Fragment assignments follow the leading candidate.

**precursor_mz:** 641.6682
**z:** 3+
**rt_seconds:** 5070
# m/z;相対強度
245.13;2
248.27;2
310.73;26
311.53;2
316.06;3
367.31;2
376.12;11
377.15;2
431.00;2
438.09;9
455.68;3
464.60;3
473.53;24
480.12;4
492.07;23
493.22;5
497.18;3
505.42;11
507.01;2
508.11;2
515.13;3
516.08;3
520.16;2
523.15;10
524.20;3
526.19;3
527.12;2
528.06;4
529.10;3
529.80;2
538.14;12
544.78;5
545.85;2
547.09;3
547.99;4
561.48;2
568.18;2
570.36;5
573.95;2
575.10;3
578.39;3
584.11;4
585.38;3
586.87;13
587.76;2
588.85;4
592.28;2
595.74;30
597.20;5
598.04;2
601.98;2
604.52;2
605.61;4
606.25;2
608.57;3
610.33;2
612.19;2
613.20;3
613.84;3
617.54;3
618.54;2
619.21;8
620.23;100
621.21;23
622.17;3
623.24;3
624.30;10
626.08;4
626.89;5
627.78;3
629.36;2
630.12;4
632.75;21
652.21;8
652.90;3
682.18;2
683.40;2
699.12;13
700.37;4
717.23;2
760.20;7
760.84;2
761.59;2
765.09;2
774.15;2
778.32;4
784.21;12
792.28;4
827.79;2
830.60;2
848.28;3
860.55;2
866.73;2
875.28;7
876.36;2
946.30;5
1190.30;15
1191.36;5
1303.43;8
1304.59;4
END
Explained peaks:
y3^2: 310.73
y1: 376.12
y1 iso1: 377.15
b6^2: 438.09
b7^2: 473.53
b2: 492.07
b2 iso1: 493.22
y2: 523.15
y2 iso1: 524.20
b8^2: 538.14
b9-H2O^2: 586.87
b9^2: 595.74
y3: 620.23
y3 iso1: 621.21
b10^2: 652.21
b5: 760.20
y5: 848.28
b6: 875.28
b6 iso1: 876.36
b7: 946.30
b9: 1190.30
b9 iso1: 1191.36
b10: 1303.43
b10 iso1: 1304.59
Rank 1: [TMT6plex]-DFPGNDAEDLPFK[TMT6plex] (0.99)
Modifications: a TMT 6/10/11-plex tag on the N-terminus and a TMT 6/10/11-plex tag on K13; Formula: C82[13C]8H133N17[15N]2O27; Precursor mass error: +0.0 ppm; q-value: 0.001; Precursor neutral mass: 1921.983 Da

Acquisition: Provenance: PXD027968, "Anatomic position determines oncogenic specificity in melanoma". This sample is of Homo sapiens origin. Recorded for this sample: strain: WM3918; material: melanoma cells; genotype: CRKL overexpression; extract: anti-V5 immunoprecipitation; multiplexed groups: V5-tagged CRKL bait (6 replicates) and untagged CRKL control (5 replicates). Proteins were digested with trypsin. The measurements used Orbitrap Fusion Lumos as the mass spectrometer and CID for fragmentation. Fragment m/z values are accurate only to about 0.5.